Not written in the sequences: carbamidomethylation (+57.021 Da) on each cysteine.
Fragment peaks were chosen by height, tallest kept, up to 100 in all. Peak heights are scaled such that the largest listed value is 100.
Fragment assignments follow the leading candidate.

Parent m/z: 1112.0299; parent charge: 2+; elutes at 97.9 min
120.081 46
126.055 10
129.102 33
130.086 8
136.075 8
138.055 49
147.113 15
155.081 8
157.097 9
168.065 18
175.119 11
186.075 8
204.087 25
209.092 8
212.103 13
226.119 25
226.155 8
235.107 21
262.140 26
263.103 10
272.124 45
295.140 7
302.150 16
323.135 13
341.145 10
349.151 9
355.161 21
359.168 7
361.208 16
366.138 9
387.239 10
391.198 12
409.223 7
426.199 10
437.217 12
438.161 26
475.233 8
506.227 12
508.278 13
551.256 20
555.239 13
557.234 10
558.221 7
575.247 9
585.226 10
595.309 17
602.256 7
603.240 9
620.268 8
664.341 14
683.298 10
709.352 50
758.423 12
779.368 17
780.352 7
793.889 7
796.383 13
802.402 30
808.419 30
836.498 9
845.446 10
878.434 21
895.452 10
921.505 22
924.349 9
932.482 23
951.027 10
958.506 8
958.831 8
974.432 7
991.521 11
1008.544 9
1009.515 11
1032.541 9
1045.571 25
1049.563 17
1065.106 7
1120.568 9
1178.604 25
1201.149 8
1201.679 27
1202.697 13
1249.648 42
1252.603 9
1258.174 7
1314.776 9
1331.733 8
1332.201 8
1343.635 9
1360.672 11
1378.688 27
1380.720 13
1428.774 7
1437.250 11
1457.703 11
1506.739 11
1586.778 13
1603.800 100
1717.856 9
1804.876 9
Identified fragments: y14 at 1603.800, y6 at 709.352, immonium F at 120.081, b3 at 272.124, y11 at 1249.648, a2 at 129.102, y7 at 808.419, y14 2+ at 802.402, y12 at 1378.688, y2 at 262.140, y10 at 1178.604, PQ internal at 226.119, y8 at 921.505, FS internal at 235.107, PQE internal at 355.161, y9 at 1049.563, y5 at 595.309, y3 at 361.208, y1 at 147.113, y4 at 508.278, y14-NH3 at 1586.778, NP internal at 212.103, PQEAE internal at 555.239, b5 at 506.227, y13 at 1506.739, y12-H2O at 1360.672, PQEA internal at 426.199, PQEAEQ internal at 683.298, DF internal at 263.103, y16 at 1804.876, b2 at 157.097, y15 at 1717.856, b6-NH3 at 603.240, FSN internal at 349.151, y9-NH3 at 1032.541, b6 at 620.268, y1-NH3 at 130.086, y14-NH3 2+ at 793.889, b6-H2O at 602.256, b9 at 974.432
Peptide call: GVDFSNPQEAEQLVNSFVDK (prob. 0.99)
Mass error: -1.8 ppm
Matched intensity: 53%
Cleavages seen: 18 of 19
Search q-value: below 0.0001
From protein: Angiotensinogen (agt, A0A8C4E112)
Protein positions: 214-233
Organism: Dicentrarchus labrax
Neutral mass: 2222.045 Da
Residues whose order the peaks leave open: G1-V2

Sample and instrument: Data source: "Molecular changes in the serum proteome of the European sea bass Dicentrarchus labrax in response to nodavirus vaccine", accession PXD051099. Sample source (organism): Dicentrarchus labrax. The proteins underwent trypsin digestion. Measurements were performed with Orbitrap Exploris 480 as the instrument.